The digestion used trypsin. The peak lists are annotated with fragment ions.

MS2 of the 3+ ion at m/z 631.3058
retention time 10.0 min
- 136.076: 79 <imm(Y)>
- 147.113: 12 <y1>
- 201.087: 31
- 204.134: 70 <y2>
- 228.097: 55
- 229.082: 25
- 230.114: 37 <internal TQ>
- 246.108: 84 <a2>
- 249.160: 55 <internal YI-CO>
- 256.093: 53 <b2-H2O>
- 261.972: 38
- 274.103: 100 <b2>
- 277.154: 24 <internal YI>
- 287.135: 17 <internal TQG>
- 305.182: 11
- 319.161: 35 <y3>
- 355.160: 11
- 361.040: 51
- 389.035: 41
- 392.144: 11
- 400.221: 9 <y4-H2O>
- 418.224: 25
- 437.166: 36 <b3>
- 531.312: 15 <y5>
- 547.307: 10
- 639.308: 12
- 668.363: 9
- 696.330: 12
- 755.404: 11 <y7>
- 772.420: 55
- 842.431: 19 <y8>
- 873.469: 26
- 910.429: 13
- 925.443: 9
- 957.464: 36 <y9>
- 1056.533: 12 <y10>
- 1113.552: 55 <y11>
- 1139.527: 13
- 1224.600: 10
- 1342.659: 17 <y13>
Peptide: (cam)-SEYITQGVDSSHIVDGK
How sure: 0.70
Neutral mass: 1890.896 Da